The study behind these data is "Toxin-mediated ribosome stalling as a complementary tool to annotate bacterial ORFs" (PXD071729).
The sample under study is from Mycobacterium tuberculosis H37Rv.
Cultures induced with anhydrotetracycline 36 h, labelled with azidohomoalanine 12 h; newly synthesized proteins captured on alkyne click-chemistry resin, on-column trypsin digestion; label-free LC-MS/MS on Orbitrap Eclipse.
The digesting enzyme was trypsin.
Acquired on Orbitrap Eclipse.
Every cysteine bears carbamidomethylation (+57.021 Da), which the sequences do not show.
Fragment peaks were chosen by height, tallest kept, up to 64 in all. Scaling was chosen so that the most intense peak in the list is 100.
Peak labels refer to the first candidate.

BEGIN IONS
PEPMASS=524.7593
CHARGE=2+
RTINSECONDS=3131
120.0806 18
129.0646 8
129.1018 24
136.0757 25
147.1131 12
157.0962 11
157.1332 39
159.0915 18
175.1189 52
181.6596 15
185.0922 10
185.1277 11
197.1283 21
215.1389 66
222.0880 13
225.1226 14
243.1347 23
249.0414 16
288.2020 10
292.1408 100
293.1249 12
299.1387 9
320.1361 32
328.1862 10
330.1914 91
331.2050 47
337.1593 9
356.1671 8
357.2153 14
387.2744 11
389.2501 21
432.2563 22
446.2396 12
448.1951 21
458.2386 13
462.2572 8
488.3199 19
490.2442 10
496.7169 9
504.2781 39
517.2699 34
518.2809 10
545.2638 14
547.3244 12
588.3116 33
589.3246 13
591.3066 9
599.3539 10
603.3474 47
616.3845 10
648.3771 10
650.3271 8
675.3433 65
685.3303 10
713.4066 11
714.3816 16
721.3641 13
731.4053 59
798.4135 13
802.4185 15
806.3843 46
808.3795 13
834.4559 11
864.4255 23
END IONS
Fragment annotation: 175.1189 -> y1 +R, 331.2050 -> y3 +VG, 446.2396 -> y4 +D, 517.2699 -> y5 +A, 588.3116 -> y6 +A, 675.3433 -> y7 +S, 806.3843 -> y8 +M, 243.1347 -> b2 +EL, 225.1226 -> b2-18, 356.1671 -> b3-18, 215.1389 -> a2
Rank 1: ELMSAADVGR - 0.99
Modifications: none; Molecular formula: C42H73N13O16S; Monoisotopic mass: 1047.5019 Da; Matched intensity: 28%; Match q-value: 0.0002; Measured neutral mass: 1047.504 Da; Residues whose order the peaks leave open: E1-L2, V8-G9